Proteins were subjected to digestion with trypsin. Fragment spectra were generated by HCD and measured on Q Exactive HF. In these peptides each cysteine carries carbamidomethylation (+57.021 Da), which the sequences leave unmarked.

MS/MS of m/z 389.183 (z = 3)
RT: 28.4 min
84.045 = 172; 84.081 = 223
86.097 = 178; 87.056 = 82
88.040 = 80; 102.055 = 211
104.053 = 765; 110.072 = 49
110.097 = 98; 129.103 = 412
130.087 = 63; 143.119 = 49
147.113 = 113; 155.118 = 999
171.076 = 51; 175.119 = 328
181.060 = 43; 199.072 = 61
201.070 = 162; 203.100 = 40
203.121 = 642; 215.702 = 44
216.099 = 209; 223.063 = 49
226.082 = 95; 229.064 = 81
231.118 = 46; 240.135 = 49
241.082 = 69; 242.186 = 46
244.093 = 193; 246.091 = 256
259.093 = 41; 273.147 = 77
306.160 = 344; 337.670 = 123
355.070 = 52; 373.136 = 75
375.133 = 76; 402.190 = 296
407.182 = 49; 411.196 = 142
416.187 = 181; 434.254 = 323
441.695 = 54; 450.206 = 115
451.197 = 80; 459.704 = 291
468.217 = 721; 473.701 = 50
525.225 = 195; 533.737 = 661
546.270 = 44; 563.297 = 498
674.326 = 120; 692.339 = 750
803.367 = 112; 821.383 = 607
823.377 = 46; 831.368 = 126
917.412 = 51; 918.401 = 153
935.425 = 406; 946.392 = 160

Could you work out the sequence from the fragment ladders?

The precursor at m/z 389.183, charge 3+, has a neutral mass of 1164.527 Da.

y ions in order from the C-terminus, measured from water plus a proton (19.018):
y1 175.119: +156.101 = R
y2 306.160: +131.041 = M
y3 434.254: +128.094 = K
y4 563.297: +129.043 = E
y5 692.339: +129.042 = E
y6 821.383: +129.044 = E
y7 935.425: +114.042 = N
From the last y ion to the intact peptide (MH+): 230.11 = possibly E + T, or M + V

These singly charged ions give only part of the sequence: [gap 230.11]NEEEKMR.

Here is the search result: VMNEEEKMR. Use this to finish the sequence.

VM weighs 230.109, for the gap of 230.11.
The peptide's calculated mass is 1164.527 Da.

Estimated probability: 0.99
Assigned peaks: 84.045 is imm(E-H2O); 84.081 is imm(K-NH3); 87.056 is imm(N); 102.055 is imm(E); 104.053 is imm(M); 175.119 is y(1); 203.121 is a(2); 216.099 is internal NE-CO; 226.082 is internal NE-H2O; 231.118 is b(2); 241.082 is internal EE-H2O; 244.093 is internal NE; 246.091 is internal MN; 259.093 is internal EE; 273.147 is y(4)-H2O²⁺; 306.160 is y(2); 337.670 is y(5)-H2O²⁺; 373.136 is internal NEE; 375.133 is internal MNE; 402.190 is y(6)-H2O²⁺; 411.196 is y(6)²⁺; 434.254 is y(3); 459.704 is y(7)-NH3²⁺; 468.217 is y(7)²⁺; 525.225 is y(8)-NH3²⁺; 533.737 is y(8)²⁺; 546.270 is y(4)-NH3; 563.297 is y(4); 674.326 is y(5)-H2O; 692.339 is y(5); 803.367 is y(6)-H2O; 821.383 is y(6); 917.412 is y(7)-H2O; 918.401 is y(7)-NH3; 935.425 is y(7)